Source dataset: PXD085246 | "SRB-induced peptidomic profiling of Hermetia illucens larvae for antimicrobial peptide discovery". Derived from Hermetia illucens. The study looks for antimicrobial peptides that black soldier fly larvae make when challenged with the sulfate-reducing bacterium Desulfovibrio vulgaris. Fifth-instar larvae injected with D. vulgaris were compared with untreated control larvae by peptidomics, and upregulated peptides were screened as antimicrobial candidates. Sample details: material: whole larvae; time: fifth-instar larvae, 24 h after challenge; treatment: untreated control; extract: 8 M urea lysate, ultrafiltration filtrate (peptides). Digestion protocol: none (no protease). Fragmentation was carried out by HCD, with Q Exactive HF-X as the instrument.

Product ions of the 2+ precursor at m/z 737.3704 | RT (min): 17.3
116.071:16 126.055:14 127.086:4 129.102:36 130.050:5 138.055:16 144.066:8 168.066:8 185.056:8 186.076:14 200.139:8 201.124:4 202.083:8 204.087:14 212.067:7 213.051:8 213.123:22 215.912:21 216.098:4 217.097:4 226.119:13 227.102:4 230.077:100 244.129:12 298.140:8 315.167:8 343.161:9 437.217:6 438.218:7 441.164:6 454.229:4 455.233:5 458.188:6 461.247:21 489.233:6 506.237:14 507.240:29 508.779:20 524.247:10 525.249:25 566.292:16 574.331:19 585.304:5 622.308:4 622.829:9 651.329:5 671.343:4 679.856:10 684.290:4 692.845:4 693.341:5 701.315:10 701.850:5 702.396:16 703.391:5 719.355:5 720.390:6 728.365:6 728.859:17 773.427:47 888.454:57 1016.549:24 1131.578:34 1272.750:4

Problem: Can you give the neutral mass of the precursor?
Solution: Evaluating 2 × (m/z − 1.00728) gives 1472.726 Da.

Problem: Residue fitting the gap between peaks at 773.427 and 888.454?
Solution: The gap is 115.027, which matches aspartate (D), residue mass 115.027.

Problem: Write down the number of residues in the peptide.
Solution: It contains 13 residues.

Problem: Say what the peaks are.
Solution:
* 202.083 = a(2)
* 212.067 = b(2)-H2O
* 213.051 = b(2)-NH3
* 216.098 = internal SQ
* 230.077 = b(2)
* 244.129 = internal DK
* 315.167 = a(3)
* 343.161 = b(3)
* 441.164 = b(4)-NH3
* 458.188 = b(4)
* 461.247 = y(4)
* 508.779 = y(9)(2+)
* 566.292 = y(10)(2+)
* 574.331 = y(5)
* 585.304 = b(10)(2+)
* 622.829 = y(11)(2+)
* 671.343 = y(12)-NH3(2+)
* 679.856 = y(12)(2+)
* 684.290 = b(6)-NH3
* 692.845 = b(12)(2+)
* 693.341 = b(12)(2+) M+1
* 701.315 = b(6)
* 702.396 = y(6)
* 728.365 = precursor-H2O(2+)
* 728.859 = precursor-NH3(2+)
* 773.427 = y(7)
* 888.454 = y(8)
* 1016.549 = y(9)
* 1131.578 = y(10)

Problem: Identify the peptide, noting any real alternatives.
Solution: {"DNIDKDAQIRSQA": "99%"}

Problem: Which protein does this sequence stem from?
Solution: Pupal cuticle protein Edg-78E (HERILL_LOCUS5468, A0A7R8UKP7), residues 17 to 29.

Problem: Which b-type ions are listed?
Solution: b2, b3, b4, b6, b10 and b12.

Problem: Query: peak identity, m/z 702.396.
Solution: What appears at m/z 702.396 is y(6), namely the last 6 residues (QIRSQA), charge 1+.

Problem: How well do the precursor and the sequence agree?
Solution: From the calculated m/z, 737.3682, an error of +2.9 ppm follows.